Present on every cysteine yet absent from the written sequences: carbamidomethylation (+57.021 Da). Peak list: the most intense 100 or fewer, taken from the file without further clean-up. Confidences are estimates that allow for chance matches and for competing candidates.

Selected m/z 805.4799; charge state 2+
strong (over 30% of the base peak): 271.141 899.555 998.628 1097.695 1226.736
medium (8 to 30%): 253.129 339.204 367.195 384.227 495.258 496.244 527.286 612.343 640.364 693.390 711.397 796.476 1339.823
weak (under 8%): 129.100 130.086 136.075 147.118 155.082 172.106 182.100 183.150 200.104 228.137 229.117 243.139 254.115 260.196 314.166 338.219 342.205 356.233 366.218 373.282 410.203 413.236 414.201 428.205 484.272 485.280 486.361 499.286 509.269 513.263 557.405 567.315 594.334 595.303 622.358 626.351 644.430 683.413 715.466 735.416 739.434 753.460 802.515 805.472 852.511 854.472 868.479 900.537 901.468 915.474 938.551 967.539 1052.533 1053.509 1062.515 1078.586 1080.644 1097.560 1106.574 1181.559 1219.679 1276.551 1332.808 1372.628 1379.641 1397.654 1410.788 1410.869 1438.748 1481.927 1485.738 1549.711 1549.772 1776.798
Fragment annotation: 260.196: y2 +IK | 373.282: y3 +I | 486.361: y4 +L | 557.405: y5 +A | 644.430: y6 +S | 715.466: y7 +A | 802.515: y8 +S | 899.555: y9 +P | 998.628: y10 +V | 1097.695: y11 +V | 1226.736: y12 +E | 1339.823: y13 +I | 1410.869: y14 +A | 200.104: b2 +QA | 271.141: b3 +A | 384.227: b4 +I | 513.263: b5 +E | 612.343: b6 +V | 711.397: b7 +V | 130.086: y1-17 | 253.129: b3-18 | 254.115: b3-17 | 366.218: b4-18 | 367.195: b4-17 | 495.258: b5-18 | 496.244: b5-17 | 594.334: b6-18 | 595.303: b6-17 | 693.390: b7-18 | 1106.574: b12-18 | 1219.679: b13-18 | 172.106: a2 | 683.413: a7 | 796.476: precursor-18^2+ | 229.117: internal EV | 342.205: internal IEV | 414.201: internal PSASA | 527.286: internal PSASAL
Possible peptides: {"QAAIEVVPSASALIIK": "99%"}
Intensity explained: 73%
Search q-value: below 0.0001
Measured neutral mass: 1608.945 Da

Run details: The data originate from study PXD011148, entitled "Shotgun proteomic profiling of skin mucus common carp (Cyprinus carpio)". Sample source (organism): Cyprinus carpio. Conditions of this sample: material: skin mucus; treatment: Ichthyophthirius multifiliis exposure by cohabitation; time: 9 days post-exposure; group: exposed 9 days. Digest: trypsin. MS/MS acquired on TripleTOF 5600.